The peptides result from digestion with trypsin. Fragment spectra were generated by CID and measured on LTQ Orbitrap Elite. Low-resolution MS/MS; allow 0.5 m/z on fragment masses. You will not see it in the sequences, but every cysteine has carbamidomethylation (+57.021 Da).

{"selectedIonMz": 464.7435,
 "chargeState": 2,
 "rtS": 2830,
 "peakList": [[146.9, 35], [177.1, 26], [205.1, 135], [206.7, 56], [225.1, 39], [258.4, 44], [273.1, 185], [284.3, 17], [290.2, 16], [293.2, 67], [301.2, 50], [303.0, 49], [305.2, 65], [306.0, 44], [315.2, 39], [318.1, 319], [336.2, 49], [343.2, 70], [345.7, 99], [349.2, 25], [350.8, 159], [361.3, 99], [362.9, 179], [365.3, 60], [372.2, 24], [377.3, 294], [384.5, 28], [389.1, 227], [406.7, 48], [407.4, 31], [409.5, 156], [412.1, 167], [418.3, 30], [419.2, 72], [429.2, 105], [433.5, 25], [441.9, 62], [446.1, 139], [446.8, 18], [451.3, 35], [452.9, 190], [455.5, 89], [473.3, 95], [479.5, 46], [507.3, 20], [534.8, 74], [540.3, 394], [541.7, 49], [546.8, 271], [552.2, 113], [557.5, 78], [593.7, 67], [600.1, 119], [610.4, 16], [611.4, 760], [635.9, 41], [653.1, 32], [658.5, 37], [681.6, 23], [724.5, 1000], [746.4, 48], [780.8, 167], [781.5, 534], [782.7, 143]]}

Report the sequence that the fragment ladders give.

Precursor m/z 464.7435, charge 2+, neutral mass 927.472 Da.

The y ions, taken from the C-terminus, build up from water plus a proton (19.018):
y ion 377.3: +358.3 = residues left unassigned
y ion 540.3: +163.0 = Y
y ion 611.4: +71.1 = A
y ion 724.5: +113.1 = L/I
y ion 781.5: +57.0 = G
The last y ion falls 147.0 short of MH+, which corresponds to F

Reading from the N-terminal end, the b series starts at a proton (1.007):
b2 205.1: +204.1 = a gap (could be F + G, or G + M(+15.99), in either order)
b3 318.1: +113.0 = L/I
b4 389.1: +71.0 = A
b5 552.2: +163.1 = Y
From the final b ion to the whole peptide (MH+ minus water): 358.3 = residues left unassigned

What the steps support is FGLAY<gap 358.3>; they leave the rest open. Leu and Ile weigh the same, so both are written L.

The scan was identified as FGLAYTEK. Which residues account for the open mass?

TEK accounts for the 358.3 gap (calc. 358.185).
Whole peptide: calculated 927.470 Da, measured 927.472.

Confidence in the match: 99%
Peak assignments: a2+ 177.1; b2+ 205.1; a3+ 290.2; b3+ 318.1; a4+ 361.3; y6++ 362.9; y3+ 377.3; b4+ 389.1; y4+ 540.3; b5+ 552.2; y5+ 611.4; y6+ 724.5; y7+ 781.5; y7+ M+1 782.7